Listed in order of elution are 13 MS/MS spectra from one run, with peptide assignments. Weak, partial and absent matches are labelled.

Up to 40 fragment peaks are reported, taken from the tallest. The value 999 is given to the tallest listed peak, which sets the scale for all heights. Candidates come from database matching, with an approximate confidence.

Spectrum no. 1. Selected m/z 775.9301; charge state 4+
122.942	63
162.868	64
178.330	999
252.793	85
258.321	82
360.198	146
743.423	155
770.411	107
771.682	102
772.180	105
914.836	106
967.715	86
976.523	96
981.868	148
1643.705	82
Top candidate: no peptide assigned
Measured neutral mass: 3099.691 Da

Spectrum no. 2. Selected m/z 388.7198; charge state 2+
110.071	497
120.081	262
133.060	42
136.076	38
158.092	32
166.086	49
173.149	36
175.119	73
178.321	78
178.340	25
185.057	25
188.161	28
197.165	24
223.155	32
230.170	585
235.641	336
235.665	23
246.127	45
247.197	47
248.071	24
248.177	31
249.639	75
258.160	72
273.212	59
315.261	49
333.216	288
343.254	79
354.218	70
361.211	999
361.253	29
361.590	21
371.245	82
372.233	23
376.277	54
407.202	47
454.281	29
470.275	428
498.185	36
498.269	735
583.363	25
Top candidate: no confident match
Measured neutral mass: 775.425 Da

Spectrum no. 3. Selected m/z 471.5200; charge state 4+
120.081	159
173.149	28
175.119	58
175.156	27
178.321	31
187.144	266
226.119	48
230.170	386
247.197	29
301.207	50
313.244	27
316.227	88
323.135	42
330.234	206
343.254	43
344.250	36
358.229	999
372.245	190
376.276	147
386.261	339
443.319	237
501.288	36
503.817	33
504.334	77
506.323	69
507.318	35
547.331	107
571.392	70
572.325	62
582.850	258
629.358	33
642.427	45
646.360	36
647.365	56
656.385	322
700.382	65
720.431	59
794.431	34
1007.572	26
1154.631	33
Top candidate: no peptide assigned
Measured neutral mass: 1882.051 Da

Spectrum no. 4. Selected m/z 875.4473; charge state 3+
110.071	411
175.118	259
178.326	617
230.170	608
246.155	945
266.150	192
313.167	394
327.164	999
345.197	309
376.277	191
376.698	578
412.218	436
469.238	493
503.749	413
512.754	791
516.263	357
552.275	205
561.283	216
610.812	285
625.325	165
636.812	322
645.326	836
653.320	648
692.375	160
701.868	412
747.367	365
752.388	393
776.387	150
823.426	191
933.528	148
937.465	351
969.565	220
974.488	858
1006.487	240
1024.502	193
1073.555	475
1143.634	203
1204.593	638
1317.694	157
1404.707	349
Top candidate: unassigned
Measured neutral mass: 2623.320 Da

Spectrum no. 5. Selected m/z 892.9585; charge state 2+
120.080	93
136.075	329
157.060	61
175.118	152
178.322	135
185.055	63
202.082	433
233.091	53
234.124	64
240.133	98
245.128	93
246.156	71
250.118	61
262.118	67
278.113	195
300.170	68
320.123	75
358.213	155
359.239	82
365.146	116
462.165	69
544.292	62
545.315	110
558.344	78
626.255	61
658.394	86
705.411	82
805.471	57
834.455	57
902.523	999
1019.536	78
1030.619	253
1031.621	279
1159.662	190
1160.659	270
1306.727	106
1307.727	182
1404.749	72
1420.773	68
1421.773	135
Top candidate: no reliable match
Measured neutral mass: 1783.902 Da

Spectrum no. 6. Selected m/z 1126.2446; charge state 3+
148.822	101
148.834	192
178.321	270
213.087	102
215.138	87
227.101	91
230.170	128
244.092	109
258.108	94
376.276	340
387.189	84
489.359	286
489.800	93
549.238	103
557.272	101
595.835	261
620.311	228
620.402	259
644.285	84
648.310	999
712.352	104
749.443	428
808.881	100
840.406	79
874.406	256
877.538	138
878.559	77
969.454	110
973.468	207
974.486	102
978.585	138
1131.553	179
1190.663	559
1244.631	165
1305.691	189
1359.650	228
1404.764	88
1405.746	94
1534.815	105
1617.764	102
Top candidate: none found
Measured neutral mass: 3375.712 Da

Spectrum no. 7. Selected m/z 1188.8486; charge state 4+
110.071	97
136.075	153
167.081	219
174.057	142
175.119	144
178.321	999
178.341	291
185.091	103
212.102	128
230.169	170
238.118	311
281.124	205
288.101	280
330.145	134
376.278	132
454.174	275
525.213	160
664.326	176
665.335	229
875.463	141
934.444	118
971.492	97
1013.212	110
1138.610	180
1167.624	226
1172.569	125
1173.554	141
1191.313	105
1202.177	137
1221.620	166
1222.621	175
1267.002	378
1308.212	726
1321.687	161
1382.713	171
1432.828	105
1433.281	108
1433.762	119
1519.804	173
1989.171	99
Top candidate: unassigned
Measured neutral mass: 4751.365 Da

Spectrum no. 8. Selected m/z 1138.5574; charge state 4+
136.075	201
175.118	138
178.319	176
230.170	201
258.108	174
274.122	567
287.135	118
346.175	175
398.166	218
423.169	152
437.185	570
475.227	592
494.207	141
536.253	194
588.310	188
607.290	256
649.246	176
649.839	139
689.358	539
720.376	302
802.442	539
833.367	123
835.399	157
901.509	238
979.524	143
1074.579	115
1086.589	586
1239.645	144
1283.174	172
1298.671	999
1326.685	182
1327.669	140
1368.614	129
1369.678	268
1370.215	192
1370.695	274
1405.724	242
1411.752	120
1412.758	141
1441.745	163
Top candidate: unassigned
Measured neutral mass: 4550.200 Da

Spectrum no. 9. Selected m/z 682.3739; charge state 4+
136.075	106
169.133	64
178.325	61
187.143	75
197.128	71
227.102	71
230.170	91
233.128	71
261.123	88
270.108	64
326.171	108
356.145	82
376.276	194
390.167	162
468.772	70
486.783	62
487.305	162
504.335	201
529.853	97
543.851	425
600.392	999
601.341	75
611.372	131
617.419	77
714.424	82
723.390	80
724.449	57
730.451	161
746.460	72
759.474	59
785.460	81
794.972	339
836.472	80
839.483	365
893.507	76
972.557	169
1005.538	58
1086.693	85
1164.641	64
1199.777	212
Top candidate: unidentified
Measured neutral mass: 2725.466 Da
Seems to contain ions of: [+229.1629]-LGPGGLDPVEVYESLPEELQK[+229.1629] [z=4] - y1 376.276, y2 504.335, b5 611.372, y3 617.419, y4 746.460, b7 839.483, y6 972.557, b10 1164.641

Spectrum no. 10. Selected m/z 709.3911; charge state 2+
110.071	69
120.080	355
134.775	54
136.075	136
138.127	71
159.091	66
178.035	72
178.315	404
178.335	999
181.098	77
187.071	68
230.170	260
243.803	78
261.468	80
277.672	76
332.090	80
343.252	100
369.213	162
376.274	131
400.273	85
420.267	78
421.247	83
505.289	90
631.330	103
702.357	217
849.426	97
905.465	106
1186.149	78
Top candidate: no reliable match
Measured neutral mass: 1416.768 Da

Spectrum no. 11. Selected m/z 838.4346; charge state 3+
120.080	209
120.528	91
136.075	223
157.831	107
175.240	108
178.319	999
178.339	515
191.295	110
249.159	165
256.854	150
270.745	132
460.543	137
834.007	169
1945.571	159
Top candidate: no peptide assigned
Measured neutral mass: 2512.282 Da

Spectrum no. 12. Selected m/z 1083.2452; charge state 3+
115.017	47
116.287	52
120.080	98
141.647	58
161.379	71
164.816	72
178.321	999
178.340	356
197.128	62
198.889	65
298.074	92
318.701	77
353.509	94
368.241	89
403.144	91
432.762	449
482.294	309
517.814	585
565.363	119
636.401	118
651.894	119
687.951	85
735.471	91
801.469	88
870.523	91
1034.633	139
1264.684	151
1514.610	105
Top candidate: [+229.1629]-VLHGVSDYFAEC[+57.0215]AESSLPPSAK[+229.1629]LRR (0.60)
Measured neutral mass: 3246.714 Da
Peak assignments:
b4	636.401
imm. F	120.080
b5	735.471
b5^2	368.241
b4^2	318.701

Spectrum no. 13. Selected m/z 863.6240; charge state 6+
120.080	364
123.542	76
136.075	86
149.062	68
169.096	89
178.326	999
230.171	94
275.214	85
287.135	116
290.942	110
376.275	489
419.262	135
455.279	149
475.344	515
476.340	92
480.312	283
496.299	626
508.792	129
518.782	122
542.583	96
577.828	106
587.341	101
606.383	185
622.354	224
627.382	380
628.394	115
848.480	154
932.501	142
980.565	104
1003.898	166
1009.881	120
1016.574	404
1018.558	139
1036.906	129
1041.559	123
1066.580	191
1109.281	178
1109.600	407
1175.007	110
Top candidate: unknown
Measured neutral mass: 5175.700 Da

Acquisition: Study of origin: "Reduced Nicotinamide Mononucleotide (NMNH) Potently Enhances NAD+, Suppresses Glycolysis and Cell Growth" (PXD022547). Source organism: Homo sapiens. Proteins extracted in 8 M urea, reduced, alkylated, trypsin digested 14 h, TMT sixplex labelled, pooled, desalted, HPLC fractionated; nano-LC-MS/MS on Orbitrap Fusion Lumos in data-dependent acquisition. Enzyme used for proteolysis: trypsin. MS2 spectra: HCD, acquired on Orbitrap Fusion Lumos.